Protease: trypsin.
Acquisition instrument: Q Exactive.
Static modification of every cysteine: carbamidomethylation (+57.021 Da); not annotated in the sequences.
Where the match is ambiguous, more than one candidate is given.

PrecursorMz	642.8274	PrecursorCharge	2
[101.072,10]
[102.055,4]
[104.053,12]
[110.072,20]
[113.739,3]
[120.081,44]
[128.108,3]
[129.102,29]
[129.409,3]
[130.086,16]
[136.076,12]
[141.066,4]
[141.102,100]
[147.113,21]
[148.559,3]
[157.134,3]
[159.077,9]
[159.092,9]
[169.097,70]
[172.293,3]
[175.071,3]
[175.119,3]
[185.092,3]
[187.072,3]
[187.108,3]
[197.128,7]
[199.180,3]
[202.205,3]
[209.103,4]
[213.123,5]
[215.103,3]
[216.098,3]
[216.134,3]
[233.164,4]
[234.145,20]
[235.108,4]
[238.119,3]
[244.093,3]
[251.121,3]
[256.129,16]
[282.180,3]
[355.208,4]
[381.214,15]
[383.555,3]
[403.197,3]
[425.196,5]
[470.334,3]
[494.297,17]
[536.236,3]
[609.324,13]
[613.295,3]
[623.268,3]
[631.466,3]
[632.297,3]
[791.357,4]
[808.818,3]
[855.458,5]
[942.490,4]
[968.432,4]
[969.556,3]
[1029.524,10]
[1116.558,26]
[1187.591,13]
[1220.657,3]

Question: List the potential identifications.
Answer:
1) PASSSFVDLFSK 0.99

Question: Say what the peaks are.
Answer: 147.113 -> y1 +K, 234.145 -> y2 +S, 381.214 -> y3 +F, 494.297 -> y4 +L, 609.324 -> y5 +D, 855.458 -> y7 +FV, 942.490 -> y8 +S, 1029.524 -> y9 +S, 1116.558 -> y10 +S, 1187.591 -> y11 +A, 169.097 -> b2 +PA, 256.129 -> b3 +S, 791.357 -> b8, 129.102 -> y1-H2O, 130.086 -> y1-NH3, 216.134 -> y2-H2O, 238.119 -> b3-H2O, 141.102 -> a2, 141.066 -> internal-AS-H2O, 159.077 -> internal-AS, 175.071 -> internal-SS, 187.108 -> internal-VD-CO, 215.103 -> internal-VD, 235.108 -> internal-SF, 120.081 -> imm. F

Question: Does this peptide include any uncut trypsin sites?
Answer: Missed sites: 0.

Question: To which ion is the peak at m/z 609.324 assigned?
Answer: m/z 609.324 is identified as y5, representing the last 5 residues (DLFSK), charge 1+.